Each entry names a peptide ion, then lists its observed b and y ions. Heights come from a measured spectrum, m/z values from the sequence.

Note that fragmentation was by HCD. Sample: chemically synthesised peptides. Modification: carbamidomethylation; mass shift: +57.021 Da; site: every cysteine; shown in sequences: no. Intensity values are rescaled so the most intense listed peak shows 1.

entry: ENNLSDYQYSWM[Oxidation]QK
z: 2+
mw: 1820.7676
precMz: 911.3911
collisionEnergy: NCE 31
x: [147.113, 244.093, 275.171, 358.136, 422.207, 471.220, 558.252, 608.286, 673.279, 695.318, 858.381, 986.440, 1149.503, 1264.530, 1351.562, 1464.646]
ab: [0.100, 0.900, 0.283, 1.000, 0.800, 0.183, 0.033, 0.467, 0.033, 0.867, 0.733, 0.300, 0.317, 0.250, 0.667, 0.083]
ann: ["y1", "b2", "y2", "b3", "y3", "b4", "b5", "y4", "b6", "y5", "y6", "y7", "y8", "y9", "y10", "y11"]

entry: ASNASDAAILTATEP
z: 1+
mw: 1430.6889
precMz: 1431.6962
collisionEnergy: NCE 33
x: [159.076, 273.119, 344.156, 546.215, 617.253, 688.290, 801.374, 914.458, 1015.505]
ab: [0.070, 0.190, 0.230, 0.220, 0.470, 1.000, 0.490, 0.140, 0.050]
ann: ["b2", "b3", "b4", "b6", "b7", "b8", "b9", "b10", "b11"]

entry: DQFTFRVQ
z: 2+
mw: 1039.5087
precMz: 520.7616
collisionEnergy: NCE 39
x: [147.076, 244.093, 246.145, 391.161, 402.246, 549.314, 650.362, 795.378, 797.430, 925.489]
ab: [0.670, 0.620, 0.090, 0.030, 0.150, 0.410, 0.710, 0.030, 1.000, 0.010]
ann: ["y1", "b2", "y2", "b3", "y3", "y4", "y5", "b6", "y6", "y7"]

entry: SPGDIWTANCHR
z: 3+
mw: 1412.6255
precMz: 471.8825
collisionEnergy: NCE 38
x: [175.119, 185.092, 236.608, 242.114, 293.629, 312.178, 329.148, 357.140, 379.672, 470.225, 472.209, 472.711, 586.251, 656.304, 657.289, 758.336, 944.416]
ab: [0.560, 0.230, 0.020, 0.080, 0.050, 0.250, 0.080, 0.280, 0.060, 0.080, 0.380, 0.030, 0.700, 0.020, 0.870, 1.000, 0.370]
ann: ["y1", "b2", "y3^2", "b3", "y4^2", "y2", "y5^2", "b4", "y6^2", "b5", "y3", "y7^2", "y4", "b6", "y5", "y6", "y7"]

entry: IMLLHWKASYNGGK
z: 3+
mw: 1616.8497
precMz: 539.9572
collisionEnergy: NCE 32
x: [131.081, 147.113, 204.134, 245.132, 261.156, 358.216, 375.199, 412.717, 505.756, 538.262, 574.286, 608.359, 625.294, 630.828, 687.370, 696.331, 752.890, 794.438, 824.426, 1010.505, 1147.564, 1260.648]
ab: [0.020, 0.090, 0.060, 0.350, 0.120, 0.060, 0.080, 0.020, 0.060, 0.080, 0.770, 0.030, 0.180, 0.320, 0.790, 0.340, 1.000, 0.010, 0.310, 0.350, 0.080, 0.010]
ann: ["y3^2", "y1", "y2", "b2", "y3", "b3", "y4", "y8^2", "y9^2", "y5", "y10^2", "b5", "y6", "y11^2", "y12^2", "y7", "y13^2", "b6", "y8", "y9", "y10", "y11"]

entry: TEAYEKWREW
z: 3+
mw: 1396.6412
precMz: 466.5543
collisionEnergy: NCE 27
x: [205.097, 231.098, 302.135, 402.711, 467.233, 490.241, 548.764, 584.283, 648.804, 676.320, 804.415, 933.458, 1096.521]
ab: [0.060, 0.180, 0.020, 0.050, 0.090, 0.060, 0.180, 1.000, 0.440, 0.190, 0.120, 0.100, 0.020]
ann: ["y1", "b2", "b3", "y5^2", "y6^2", "y3", "y7^2", "y8^2", "y9^2", "y4", "y5", "y6", "y7"]

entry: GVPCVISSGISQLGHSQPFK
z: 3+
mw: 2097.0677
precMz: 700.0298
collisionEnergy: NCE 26
x: [147.113, 157.097, 391.234, 606.325, 693.362, 736.878, 793.420, 800.405, 842.954, 913.489, 922.970, 971.496]
ab: [0.083, 0.167, 0.167, 0.083, 0.167, 0.417, 0.667, 0.250, 0.667, 0.083, 0.333, 1.000]
ann: ["y1", "b2", "y3", "y5", "y13^2", "y14^2", "y15^2", "y7", "y16^2", "y8", "y17^2", "y18^2"]

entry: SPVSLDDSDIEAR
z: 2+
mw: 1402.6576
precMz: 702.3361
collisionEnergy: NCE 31
x: [175.119, 185.092, 246.156, 284.160, 371.193, 375.199, 484.277, 488.283, 599.304, 603.310, 658.820, 690.342, 714.330, 805.369, 920.396, 1033.480, 1120.512, 1219.580]
ab: [0.040, 0.350, 0.140, 0.230, 0.140, 0.050, 0.010, 0.120, 0.030, 0.030, 0.100, 0.210, 0.010, 0.230, 0.580, 0.350, 1.000, 0.210]
ann: ["y1", "b2", "y2", "b3", "b4", "y3", "b5", "y4", "b6", "y5", "y12^2", "y6", "b7", "y7", "y8", "y9", "y10", "y11"]

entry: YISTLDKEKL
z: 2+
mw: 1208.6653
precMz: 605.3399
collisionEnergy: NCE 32
x: [132.102, 260.197, 277.155, 364.187, 373.226, 389.239, 423.750, 467.266, 517.334, 523.808, 539.793, 632.361, 693.345, 745.445, 821.440, 846.493, 933.525, 950.483, 1046.609, 1078.578]
ab: [0.020, 0.080, 0.260, 0.050, 0.010, 0.030, 0.020, 0.100, 0.130, 0.050, 0.010, 0.130, 0.010, 0.110, 0.020, 0.130, 1.000, 0.030, 0.070, 0.010]
ann: ["y1", "y2", "b2", "b3", "y6^2", "y3", "y7^2", "y8^2", "y4", "y9^2", "b9^2", "y5", "b6", "y6", "b7", "y7", "y8", "b8", "y9", "b9"]

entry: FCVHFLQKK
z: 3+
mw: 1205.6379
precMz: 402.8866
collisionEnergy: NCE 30
x: [147.113, 272.620, 275.208, 308.106, 332.213, 346.155, 400.742, 403.266, 407.175, 450.277, 516.350, 530.292, 544.234, 663.419, 691.302, 800.478, 804.386]
ab: [0.400, 0.060, 0.270, 0.190, 0.070, 0.010, 0.690, 0.110, 0.030, 0.310, 0.300, 1.000, 0.370, 0.570, 0.070, 0.390, 0.030]
ann: ["y1", "b4^2", "y2", "b2", "y5^2", "b5^2", "y6^2", "y3", "b3", "y7^2", "y4", "y8^2", "b4", "y5", "b5", "y6", "b6"]